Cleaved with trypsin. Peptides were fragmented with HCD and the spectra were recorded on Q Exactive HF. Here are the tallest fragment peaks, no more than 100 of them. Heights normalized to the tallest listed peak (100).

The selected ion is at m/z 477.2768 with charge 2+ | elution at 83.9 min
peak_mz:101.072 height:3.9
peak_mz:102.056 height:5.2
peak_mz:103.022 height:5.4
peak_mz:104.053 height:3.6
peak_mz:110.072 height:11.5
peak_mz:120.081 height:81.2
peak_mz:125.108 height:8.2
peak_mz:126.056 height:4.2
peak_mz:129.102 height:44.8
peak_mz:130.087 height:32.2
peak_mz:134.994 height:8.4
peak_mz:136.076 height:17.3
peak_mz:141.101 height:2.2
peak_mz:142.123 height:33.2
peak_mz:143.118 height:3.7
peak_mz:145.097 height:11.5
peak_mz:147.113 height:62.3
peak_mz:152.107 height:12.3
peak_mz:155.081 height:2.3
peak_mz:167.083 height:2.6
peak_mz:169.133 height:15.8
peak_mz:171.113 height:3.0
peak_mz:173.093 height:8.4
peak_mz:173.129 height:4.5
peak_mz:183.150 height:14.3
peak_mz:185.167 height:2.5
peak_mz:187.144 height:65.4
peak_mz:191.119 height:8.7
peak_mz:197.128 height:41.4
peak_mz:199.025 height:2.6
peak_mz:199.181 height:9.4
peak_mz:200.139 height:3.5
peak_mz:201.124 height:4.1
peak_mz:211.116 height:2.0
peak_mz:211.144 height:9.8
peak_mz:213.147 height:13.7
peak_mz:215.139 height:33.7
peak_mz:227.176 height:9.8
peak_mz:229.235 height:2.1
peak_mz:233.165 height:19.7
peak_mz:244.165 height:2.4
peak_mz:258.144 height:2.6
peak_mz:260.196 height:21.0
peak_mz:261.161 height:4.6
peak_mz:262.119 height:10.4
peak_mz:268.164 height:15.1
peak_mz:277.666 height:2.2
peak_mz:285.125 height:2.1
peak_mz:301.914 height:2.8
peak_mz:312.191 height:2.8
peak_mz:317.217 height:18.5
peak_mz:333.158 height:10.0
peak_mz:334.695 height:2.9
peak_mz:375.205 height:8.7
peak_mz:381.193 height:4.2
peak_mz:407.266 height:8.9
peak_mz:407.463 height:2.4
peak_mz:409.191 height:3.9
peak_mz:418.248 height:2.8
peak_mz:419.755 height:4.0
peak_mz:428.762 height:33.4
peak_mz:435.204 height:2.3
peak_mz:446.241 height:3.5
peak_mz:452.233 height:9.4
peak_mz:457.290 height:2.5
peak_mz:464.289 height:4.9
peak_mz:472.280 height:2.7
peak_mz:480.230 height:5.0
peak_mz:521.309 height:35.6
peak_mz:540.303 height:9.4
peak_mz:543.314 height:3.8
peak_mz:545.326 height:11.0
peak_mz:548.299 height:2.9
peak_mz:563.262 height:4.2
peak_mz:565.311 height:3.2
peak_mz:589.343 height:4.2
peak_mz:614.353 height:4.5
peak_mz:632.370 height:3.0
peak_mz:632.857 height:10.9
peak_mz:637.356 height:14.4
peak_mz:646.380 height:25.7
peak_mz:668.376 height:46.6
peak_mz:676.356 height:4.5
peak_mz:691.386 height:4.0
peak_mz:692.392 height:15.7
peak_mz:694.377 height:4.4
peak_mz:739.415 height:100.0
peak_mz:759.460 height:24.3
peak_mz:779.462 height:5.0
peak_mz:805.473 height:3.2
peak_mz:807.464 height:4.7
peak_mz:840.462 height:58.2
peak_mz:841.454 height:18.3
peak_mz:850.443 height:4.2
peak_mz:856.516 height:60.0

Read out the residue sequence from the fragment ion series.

With a charge of 2+, the precursor at m/z 477.2768 amounts to 952.539 Da as a neutral molecule.

From a start of water plus a proton (19.018), the y ions read from the C-terminal end:
y1 147.113: +128.095 = K
y2 260.196: +113.083 = L/I
y3 407.266: +147.070 = F
y4 464.289: +57.023 = G
y5 521.309: +57.020 = G
y6 668.376: +147.067 = F
y7 739.415: +71.039 = A
y8 840.462: +101.047 = T
Delta mass, final y ion to intact peptide (MH+): 113.08 = L/I

This spectrum was matched to LTAFGGFLK, which has a computed mass of 952.538 Da. Telling L from I takes more than these masses.

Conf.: near certain, 99%
Peak assignments: 147.113 -> y(1), 260.196 -> y(2), 407.266 -> y(3), 464.289 -> y(4), 521.309 -> y(5), 261.161 -> y(5)^2, 668.376 -> y(6), 334.695 -> y(6)^2, 739.415 -> y(7), 840.462 -> y(8), 215.139 -> b(2), 129.102 -> y(1)-18, 130.087 -> y(1)-17, 197.128 -> b(2)-18, 268.164 -> b(3)-18, 187.144 -> a(2), 145.097 -> int. TA-28, 155.081 -> int. TA-18, 173.093 -> int. TA, 262.119 -> int. FGG, 333.158 -> int. AFGG, 375.205 -> int. GGFL, 409.191 -> int. FGGF, 120.081 -> imm F